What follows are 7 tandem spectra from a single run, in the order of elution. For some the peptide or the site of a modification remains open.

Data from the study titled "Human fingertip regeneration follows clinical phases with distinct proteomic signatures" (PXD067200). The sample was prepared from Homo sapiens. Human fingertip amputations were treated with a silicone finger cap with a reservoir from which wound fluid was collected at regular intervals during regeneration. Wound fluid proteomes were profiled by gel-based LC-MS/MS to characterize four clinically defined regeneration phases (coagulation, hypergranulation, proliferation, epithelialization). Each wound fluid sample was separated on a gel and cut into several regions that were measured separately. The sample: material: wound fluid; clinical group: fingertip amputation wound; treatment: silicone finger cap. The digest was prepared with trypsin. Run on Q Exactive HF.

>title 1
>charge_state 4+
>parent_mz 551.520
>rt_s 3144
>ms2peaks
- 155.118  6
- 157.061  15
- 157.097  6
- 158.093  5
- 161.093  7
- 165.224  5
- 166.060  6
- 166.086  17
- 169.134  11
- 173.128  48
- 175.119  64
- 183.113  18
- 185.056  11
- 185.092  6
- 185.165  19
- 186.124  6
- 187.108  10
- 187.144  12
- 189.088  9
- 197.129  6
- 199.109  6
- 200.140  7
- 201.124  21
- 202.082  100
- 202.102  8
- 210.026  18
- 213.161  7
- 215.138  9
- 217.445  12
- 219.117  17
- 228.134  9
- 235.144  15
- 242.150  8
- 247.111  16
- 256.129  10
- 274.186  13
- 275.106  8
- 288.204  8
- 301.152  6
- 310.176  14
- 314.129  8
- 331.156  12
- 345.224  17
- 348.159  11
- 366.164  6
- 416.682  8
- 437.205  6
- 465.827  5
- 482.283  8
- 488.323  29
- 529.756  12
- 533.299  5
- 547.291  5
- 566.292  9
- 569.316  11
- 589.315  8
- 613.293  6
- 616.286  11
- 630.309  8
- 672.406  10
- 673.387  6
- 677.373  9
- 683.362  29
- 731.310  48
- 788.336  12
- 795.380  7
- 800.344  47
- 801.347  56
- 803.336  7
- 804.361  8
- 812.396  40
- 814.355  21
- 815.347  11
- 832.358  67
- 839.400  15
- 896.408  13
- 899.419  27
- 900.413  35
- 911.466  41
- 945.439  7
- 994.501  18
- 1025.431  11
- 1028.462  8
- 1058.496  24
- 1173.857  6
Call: [Carbamyl]-MRPSTDTITVM[Oxidation]VENSHGLR
Match confidence: 85%
Other candidates: something unlisted [15%]
Measured neutral mass: 2202.051 Da
Marked peaks:
- y1-17, 158.093
- y1, 175.119
- y2, 288.204
- b2-17, 314.129
- b2, 331.156
- y3, 345.224
- int(TVM[Oxidation]), 348.159
- b6^2, 366.164
- b7^2, 416.682
- y4, 482.283
- y9^2, 529.756
- y5, 569.316
- b5, 616.286
- y6, 683.362
- b6, 731.310
- y7-17, 795.380
- a7, 804.361
- y7, 812.396
- b7-18, 814.355
- b7-17, 815.347
- b7, 832.358
- y8, 911.466
- b8, 945.439
- y9-64, 994.501
- y9, 1058.496

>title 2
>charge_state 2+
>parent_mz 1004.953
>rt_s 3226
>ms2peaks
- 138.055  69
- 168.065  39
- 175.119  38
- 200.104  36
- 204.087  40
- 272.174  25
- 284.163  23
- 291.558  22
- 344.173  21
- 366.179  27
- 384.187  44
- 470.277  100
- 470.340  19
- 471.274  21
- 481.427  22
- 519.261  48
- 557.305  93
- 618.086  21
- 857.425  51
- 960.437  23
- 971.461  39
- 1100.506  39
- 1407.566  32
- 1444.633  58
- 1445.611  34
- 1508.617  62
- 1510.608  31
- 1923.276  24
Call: no confident match
Measured neutral mass: 2007.891 Da

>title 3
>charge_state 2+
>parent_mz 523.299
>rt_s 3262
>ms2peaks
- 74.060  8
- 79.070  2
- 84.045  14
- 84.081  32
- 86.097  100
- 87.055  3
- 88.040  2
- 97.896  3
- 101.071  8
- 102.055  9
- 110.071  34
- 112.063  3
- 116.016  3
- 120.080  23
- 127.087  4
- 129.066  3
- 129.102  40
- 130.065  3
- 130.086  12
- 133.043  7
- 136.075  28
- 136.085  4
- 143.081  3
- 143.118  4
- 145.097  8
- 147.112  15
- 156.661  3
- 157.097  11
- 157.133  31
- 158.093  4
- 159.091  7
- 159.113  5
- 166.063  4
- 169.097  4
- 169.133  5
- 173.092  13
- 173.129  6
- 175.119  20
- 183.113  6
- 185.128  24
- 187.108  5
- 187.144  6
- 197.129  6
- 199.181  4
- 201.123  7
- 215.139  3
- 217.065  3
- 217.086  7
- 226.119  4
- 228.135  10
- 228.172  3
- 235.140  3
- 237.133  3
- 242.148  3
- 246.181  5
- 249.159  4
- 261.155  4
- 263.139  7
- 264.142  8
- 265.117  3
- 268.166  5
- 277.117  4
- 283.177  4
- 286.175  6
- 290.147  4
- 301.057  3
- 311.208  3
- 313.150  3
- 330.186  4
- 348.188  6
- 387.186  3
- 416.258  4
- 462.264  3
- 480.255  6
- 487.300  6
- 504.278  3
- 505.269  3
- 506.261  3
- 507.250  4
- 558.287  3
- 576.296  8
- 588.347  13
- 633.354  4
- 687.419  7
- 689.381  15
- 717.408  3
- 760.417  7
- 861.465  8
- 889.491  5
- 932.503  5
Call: LATALS[Formyl]LSNK
Match confidence: 85%
Other candidates: something unlisted [15%]
Measured neutral mass: 1044.583 Da
Marked peaks:
- imm(T), 74.060
- imm(K-17), 84.081
- imm(L/I), 86.097
- imm(N), 87.055
- y1-18, 129.102
- y1-17, 130.086
- y1, 147.112
- a2, 157.133
- b2, 185.128
- y2, 261.155
- b3-18, 268.166
- b3, 286.175
- y3, 348.188
- y5-18, 558.287
- y5, 576.296
- y6, 689.381
- y7, 760.417
- y8, 861.465
- y9, 932.503

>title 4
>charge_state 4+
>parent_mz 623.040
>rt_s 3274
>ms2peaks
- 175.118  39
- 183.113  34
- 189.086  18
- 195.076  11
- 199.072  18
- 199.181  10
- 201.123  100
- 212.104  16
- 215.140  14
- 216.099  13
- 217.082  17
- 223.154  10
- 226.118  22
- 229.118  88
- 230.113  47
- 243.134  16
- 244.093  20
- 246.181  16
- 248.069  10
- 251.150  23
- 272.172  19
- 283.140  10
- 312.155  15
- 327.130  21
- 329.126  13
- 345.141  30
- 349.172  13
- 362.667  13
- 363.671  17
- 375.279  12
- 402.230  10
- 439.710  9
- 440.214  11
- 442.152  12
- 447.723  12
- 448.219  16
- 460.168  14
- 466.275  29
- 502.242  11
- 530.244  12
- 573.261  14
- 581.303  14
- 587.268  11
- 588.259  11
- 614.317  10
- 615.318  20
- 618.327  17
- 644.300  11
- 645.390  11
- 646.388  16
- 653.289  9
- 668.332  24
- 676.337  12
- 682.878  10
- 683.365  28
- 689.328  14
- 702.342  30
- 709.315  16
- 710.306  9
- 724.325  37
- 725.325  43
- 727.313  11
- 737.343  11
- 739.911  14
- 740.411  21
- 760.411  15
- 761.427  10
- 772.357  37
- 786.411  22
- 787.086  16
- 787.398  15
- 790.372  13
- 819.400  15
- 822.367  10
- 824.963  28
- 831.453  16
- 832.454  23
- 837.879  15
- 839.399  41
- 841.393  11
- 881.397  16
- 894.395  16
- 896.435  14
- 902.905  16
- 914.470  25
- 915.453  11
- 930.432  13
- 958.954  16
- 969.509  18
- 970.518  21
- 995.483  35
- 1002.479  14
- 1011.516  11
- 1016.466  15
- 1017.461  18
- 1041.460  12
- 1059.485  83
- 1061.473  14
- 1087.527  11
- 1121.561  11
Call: IDTQDIEASHYR[Deamidated]GYGNSDYKR
Match confidence: 90%
Measured neutral mass: 2488.131 Da
Marked peaks:
- y1, 175.118
- a2, 201.123
- b2, 229.118
- b3-18, 312.155
- int(DTQ-18), 327.130
- int(DTQ), 345.141
- b4-18, 440.214
- int(DTQD), 460.168
- y3, 466.275
- y9^2, 530.244
- b5, 573.261
- y4, 581.303
- y5, 668.332
- b20^3, 772.357
- y7-17, 822.367
- y14^2, 837.879
- y7, 839.399
- b16-17^2, 902.905
- y16^2, 958.954
- y8, 1002.479
- y17^2, 1016.466
- y9-18, 1041.460
- y9, 1059.485

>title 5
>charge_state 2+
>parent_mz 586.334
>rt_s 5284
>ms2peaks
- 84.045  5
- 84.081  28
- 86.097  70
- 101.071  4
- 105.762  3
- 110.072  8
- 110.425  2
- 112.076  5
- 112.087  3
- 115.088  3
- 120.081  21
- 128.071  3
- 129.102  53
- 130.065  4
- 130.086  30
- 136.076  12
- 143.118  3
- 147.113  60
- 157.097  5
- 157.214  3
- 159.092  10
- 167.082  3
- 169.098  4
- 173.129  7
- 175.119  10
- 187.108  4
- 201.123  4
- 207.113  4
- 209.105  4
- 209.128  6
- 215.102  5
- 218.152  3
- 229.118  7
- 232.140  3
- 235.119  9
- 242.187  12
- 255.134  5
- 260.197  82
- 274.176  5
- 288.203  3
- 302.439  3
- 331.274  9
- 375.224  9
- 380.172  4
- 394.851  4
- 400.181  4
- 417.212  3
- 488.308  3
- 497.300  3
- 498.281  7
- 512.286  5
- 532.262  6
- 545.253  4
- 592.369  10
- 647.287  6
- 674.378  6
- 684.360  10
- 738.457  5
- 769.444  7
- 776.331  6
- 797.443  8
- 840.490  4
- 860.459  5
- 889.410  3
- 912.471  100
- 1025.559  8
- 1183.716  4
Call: [Acetyl]-RLWWLDLK
Match confidence: 75%
Other candidates: something unlisted [25%]
Measured neutral mass: 1170.653 Da
Marked peaks:
- imm(K-17), 84.081
- imm(L/I), 86.097
- imm(R-17), 112.087
- y1-18, 129.102
- y1-17, 130.086
- y1, 147.113
- imm(W), 159.092
- int(LD-28), 201.123
- int(LD), 229.118
- y2-18, 242.187
- y2, 260.197
- y3, 375.224
- y4, 488.308
- b3, 498.281
- y5, 674.378
- b4, 684.360
- a5, 769.444
- b5, 797.443
- y6, 860.459
- b6, 912.471
- b7, 1025.559

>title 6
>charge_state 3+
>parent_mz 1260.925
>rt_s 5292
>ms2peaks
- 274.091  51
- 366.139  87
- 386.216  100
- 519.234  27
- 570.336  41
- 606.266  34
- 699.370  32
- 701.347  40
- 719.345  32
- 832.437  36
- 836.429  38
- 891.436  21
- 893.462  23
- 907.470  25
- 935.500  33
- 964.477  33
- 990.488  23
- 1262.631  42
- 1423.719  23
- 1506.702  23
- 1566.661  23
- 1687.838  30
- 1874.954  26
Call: no confident match
Measured neutral mass: 3779.753 Da

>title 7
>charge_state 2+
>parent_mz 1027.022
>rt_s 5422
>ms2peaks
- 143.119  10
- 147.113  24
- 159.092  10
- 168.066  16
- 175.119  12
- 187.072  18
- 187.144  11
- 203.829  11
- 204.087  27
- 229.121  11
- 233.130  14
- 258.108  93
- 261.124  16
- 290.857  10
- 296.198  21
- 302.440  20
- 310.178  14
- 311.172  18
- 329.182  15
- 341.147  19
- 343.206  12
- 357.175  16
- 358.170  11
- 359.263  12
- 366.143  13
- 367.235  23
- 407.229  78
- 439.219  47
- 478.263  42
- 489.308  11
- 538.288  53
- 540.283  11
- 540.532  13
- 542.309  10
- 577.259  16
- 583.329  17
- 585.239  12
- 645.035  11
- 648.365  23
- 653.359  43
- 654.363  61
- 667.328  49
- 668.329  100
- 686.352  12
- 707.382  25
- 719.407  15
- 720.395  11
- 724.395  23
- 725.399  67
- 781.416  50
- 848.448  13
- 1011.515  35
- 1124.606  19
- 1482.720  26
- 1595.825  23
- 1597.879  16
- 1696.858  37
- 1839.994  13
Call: ADAVTLD[Dehydrated]GGFIYEAGLAPYK
Match confidence: 85%
Other candidates: something unlisted [15%]
Measured neutral mass: 2052.029 Da
Marked peaks:
- y1, 147.113
- b2, 187.072
- b3, 258.108
- y2, 310.178
- a4, 329.182
- b4, 357.175
- y3, 407.229
- y4, 478.263
- y6, 648.365
- b7, 668.329
- y7, 719.407
- y8, 848.448
- y9, 1011.515
- y10, 1124.606
- y14, 1482.720
- y15, 1595.825
- y16, 1696.858